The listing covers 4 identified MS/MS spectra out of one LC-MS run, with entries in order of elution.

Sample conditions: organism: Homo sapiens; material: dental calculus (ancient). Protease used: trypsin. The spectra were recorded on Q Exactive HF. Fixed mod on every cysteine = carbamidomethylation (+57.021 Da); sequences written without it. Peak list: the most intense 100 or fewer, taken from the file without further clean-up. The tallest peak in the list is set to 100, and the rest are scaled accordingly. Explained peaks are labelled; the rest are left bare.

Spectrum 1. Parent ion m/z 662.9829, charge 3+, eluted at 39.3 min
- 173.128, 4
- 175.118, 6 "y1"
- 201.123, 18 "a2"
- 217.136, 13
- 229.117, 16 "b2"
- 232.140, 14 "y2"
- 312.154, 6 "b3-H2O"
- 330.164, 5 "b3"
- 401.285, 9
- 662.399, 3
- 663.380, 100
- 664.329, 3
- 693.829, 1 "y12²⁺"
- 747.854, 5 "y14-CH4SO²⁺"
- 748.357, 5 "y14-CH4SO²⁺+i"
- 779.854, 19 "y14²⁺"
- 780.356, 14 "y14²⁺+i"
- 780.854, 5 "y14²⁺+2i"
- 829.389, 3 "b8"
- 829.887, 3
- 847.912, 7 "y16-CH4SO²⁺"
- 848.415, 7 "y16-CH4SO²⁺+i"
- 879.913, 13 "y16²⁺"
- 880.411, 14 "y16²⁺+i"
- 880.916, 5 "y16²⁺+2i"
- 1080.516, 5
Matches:
1) VETVGDDIAWM(+15.99)RPGPDGR: good, 85%
Chemical formula: C84H131N25O29S; Calculated monoisotopic mass: 1985.9265 Da; Error: +0.2 ppm; Share of listed intensity explained: 54%; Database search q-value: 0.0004; Residues whose order the peaks leave open: V1-E2, G5-D6, D7-I8, A9-D16

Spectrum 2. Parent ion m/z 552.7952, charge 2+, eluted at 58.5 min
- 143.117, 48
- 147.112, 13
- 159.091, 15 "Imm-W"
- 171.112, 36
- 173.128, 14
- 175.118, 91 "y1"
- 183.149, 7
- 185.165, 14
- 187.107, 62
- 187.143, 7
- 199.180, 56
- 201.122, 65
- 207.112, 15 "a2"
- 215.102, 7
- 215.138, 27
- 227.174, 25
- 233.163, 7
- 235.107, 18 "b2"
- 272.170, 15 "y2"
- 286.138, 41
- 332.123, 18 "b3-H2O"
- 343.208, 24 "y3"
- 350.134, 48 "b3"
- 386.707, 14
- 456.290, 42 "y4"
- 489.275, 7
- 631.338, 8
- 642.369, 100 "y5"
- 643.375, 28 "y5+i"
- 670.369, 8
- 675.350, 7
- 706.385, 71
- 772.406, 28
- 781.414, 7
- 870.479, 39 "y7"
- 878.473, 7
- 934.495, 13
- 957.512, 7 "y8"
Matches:
1) FSDIWLAPR: firm, 99%
Chemical formula: C53H77N13O13; Calculated monoisotopic mass: 1103.5764 Da; Error: -0.5 ppm; Share of listed intensity explained: 43%; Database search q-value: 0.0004; Residues whose order the peaks leave open: none

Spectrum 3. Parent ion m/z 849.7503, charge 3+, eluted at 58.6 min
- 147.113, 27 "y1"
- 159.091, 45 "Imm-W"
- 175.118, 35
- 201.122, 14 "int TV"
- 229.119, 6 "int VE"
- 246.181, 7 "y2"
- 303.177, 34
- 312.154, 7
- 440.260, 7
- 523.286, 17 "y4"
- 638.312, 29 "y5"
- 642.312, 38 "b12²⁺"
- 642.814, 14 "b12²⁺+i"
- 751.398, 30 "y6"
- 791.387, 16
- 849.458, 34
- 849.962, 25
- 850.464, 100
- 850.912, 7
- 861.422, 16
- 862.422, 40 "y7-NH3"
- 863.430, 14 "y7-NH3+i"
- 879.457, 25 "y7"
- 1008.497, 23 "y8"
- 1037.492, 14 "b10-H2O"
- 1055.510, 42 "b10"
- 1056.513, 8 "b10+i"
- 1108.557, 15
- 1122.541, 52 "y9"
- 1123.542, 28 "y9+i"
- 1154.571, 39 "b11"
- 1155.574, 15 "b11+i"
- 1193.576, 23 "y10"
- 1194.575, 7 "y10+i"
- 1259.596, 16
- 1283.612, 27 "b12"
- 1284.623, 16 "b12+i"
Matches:
1) GMWGPRPTATVEAANEQLDNYVK: firm, 99%
Chemical formula: C111H171N31O36S; Calculated monoisotopic mass: 2546.2224 Da; Error: +2.6 ppm; Share of listed intensity explained: 66%; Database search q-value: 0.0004; Residues whose order the peaks leave open: G1-T10, N20-Y21

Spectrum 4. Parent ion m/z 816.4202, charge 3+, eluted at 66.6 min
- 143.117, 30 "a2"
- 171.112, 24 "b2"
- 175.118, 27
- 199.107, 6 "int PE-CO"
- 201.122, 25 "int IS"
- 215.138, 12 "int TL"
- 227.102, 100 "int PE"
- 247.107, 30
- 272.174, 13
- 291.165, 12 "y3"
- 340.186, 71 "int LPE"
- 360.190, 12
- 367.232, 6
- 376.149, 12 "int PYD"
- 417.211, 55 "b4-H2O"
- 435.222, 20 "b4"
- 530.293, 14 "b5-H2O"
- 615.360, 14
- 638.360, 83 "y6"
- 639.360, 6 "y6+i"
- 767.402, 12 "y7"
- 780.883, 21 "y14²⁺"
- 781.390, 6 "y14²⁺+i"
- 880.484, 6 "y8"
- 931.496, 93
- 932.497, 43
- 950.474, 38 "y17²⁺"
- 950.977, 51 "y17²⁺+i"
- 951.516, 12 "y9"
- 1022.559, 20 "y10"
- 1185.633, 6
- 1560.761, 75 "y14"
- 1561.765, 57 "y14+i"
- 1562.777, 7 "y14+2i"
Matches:
1) AVYTLPELPYDYAALEPHISGK: firm, 99%
Chemical formula: C115H171N25O34; Calculated monoisotopic mass: 2446.2420 Da; Error: -1.3 ppm; Share of listed intensity explained: 76%; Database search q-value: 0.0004; Residues whose order the peaks leave open: A1-V2, Y3-T4, P6-L8, P9-Y12, P17-I19, S20-K22